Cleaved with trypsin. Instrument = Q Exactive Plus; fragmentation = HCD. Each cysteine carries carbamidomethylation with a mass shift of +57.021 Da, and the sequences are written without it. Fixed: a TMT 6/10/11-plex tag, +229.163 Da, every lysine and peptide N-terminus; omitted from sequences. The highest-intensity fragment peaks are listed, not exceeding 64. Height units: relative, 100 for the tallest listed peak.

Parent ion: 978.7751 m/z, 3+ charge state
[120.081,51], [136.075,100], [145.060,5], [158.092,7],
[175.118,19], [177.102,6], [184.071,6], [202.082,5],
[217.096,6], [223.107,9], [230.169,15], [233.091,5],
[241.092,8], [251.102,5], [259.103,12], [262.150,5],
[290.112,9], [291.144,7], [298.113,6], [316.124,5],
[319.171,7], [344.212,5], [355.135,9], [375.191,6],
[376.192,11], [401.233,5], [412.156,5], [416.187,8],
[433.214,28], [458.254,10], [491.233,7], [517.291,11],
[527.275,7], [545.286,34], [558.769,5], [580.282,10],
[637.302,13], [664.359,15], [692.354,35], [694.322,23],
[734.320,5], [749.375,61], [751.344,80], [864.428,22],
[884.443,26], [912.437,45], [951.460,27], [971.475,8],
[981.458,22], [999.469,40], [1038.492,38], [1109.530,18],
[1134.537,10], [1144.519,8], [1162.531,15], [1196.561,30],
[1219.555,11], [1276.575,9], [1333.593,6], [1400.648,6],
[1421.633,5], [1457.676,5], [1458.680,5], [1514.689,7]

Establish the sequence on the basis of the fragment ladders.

For the precursor at m/z 978.7751 in charge state 3+, the neutral mass is 2933.303 Da.

Reading from the C-terminal end, the y series starts at water plus a proton (19.018):
y1 175.118: +156.100 = R
y2 262.150: +87.032 = S
y3 319.171: +57.021 = G
y4 376.192: +57.021 = G
y5 433.214: +57.022 = G
y6 580.282: +147.068 = F
y7 637.302: +57.020 = G
y8 694.322: +57.020 = G
y9 751.344: +57.022 = G
y10 864.428: +113.084 = L/I
y11 951.460: +87.032 = S
y12 1038.492: +87.032 = S
y13 1109.530: +71.038 = A
y14 1196.561: +87.031 = S
y16 1400.648: +204.087 = tentatively F + G, order unknown
y17 1457.676: +57.028 = G
y18 1514.689: +57.013 = G
What remains between the final y ion and the whole peptide (MH+)? 1419.62 = residues left unassigned

b ions in order from the N-terminus, measured from a proton (1.007):
b? 344.212: +343.205 = possibly N, or G + G, after taking off the terminal +229.16
b? 401.233: +57.021 = G
b? 458.254: +57.021 = G
b? 545.286: +87.032 = S
b? 692.354: +147.068 = F
b? 749.375: +57.021 = G
b? 912.437: +163.062 = Y
b? 999.469: +87.032 = S
b? 1162.531: +163.062 = Y
b? 1219.555: +57.024 = G
b? 1276.575: +57.020 = G
b? 1333.593: +57.018 = G

Joining the ladders at b 1333.593 and y 1514.689: 87.04 = S

Sequence with mass gaps: <gap 343.205>GGSFGYSYGGGSGG<gap 204.087>SASSLGGGFGGGSR. L stands for leucine or isoleucine, which have the same mass.

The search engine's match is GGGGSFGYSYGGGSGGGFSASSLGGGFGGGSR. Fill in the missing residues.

343.205 = [TMT6plex]-GG (calculated 343.206)
204.087 = GF (calculated 204.090)
Total: 2933.317 Da calculated, 2933.303 Da from the precursor.

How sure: 99%
Marked peaks:
120.081,imm(F)
136.075,imm(Y)
145.060,int(GS)
158.092,y1-NH3
175.118,y1
184.071,int(GGS-H2O)
202.082,int(GGS)
223.107,int(YS-CO)
230.169,cleaved tag
233.091,int(YS-H2O)
251.102,int(YS)
259.103,int(GGGS)
262.150,y2
319.171,y3
344.212,b2
376.192,y4
401.233,b3
416.187,y5-NH3
433.214,y5
458.254,b4
517.291,a5
527.275,b5-H2O
545.286,b5
580.282,y6
637.302,y7
664.359,a6
692.354,b6
694.322,y8
734.320,y9-NH3
749.375,b7
751.344,y9
864.428,y10
884.443,a8
912.437,b8
951.460,y11
971.475,a9
981.458,b9-H2O
999.469,b9
1038.492,y12
1109.530,y13
1134.537,a10
1144.519,b10-H2O
1162.531,b10
1196.561,y14
1219.555,b11
1276.575,b12
1333.593,b13
1400.648,y16
1457.676,y17
1458.680,y17 iso1
1514.689,y18